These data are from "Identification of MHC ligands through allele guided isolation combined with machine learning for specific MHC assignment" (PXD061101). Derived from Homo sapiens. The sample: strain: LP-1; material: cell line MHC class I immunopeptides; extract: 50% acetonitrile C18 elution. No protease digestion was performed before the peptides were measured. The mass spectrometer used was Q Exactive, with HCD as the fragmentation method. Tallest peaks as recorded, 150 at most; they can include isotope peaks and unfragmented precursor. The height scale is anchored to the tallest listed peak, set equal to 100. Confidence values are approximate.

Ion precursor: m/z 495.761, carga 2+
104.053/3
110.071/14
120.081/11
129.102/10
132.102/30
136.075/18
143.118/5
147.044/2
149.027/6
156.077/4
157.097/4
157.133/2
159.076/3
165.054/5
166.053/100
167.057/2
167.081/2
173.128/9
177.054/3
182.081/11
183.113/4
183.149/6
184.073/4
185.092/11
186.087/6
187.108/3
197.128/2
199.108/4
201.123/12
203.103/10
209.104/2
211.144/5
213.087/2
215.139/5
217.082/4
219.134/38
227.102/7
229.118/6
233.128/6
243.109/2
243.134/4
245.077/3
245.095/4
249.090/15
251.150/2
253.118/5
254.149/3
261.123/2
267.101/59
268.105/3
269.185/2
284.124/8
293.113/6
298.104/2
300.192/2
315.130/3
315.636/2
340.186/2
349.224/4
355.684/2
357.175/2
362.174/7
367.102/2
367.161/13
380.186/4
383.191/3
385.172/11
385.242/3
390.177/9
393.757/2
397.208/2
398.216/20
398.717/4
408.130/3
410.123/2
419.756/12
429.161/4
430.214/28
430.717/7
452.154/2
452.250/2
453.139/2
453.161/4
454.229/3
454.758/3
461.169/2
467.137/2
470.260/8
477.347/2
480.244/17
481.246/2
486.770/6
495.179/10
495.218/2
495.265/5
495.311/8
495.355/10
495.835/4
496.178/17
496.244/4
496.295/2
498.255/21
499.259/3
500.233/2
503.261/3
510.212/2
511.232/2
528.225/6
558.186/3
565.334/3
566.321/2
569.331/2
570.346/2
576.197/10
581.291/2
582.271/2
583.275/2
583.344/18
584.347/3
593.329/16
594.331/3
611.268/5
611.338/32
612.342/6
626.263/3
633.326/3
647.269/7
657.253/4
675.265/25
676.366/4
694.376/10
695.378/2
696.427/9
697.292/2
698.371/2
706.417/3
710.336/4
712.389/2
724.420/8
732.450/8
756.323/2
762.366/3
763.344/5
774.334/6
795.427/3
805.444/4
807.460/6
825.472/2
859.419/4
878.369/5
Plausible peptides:
* IPEGTILTM(+15.99) | 0.99
Bonds covered: 7 of 8
Taxon: Homo sapiens
Residues whose order the peaks leave open: I1-P2
Fragment matches:
104.053 M immonium
166.053 y1+
167.057 y1+ 13C
183.149 a2+
203.103 y2-CH4SO+
211.144 b2+
249.090 y2-H2O+
267.101 y2+
268.105 y2+ 13C
284.124 int(PEG)
340.186 b3+
362.174 y3-H2O+
380.186 y3+
385.172 int(PEGT)
385.242 int(GTIL)
397.208 b4+
470.260 a5+
480.244 b5-H2O+
481.246 b5-H2O+ 13C
498.255 b5+
499.259 b5+ 13C
583.344 a6+
584.347 a6+ 13C
593.329 b6-H2O+
594.331 b6-H2O+ 13C
611.338 b6+
612.342 b6+ 13C
633.326 y6-H2O+
696.427 a7+
706.417 b7-H2O+
724.420 b7+
762.366 y7-H2O+
807.460 b8-H2O+
825.472 b8+
859.419 y8-H2O+